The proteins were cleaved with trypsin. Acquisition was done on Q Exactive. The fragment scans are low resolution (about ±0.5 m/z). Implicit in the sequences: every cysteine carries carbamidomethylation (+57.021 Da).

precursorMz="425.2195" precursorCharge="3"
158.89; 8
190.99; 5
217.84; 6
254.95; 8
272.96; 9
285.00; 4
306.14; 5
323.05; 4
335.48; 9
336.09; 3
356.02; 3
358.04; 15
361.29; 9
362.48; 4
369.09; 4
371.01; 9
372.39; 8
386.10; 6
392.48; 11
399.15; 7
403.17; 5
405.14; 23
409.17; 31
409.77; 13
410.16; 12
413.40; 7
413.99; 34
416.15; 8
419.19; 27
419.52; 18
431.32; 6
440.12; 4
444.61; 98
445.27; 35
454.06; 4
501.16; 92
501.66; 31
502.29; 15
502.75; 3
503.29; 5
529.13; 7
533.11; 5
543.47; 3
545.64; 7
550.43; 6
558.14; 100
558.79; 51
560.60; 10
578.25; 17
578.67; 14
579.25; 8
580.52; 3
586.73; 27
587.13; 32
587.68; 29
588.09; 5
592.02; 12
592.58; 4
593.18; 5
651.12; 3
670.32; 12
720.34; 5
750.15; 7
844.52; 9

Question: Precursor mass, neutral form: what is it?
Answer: 1272.637 Da, calculated as (m/z − 1.00728) × 3.

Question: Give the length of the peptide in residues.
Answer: Residues: 11.

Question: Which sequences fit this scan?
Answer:
#1 TGNIAFHFNPR | 0.99

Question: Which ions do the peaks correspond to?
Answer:
558.14: y9(2+)
444.61: y7(2+) or b8(2+)
501.16: y8(2+)
587.13: y10(2+)
409.17: y6(2+)
419.19: precursor-H2O(3+)
670.32: y5
371.01: b7(2+)
335.48: y5(2+)
272.96: b3
158.89: b2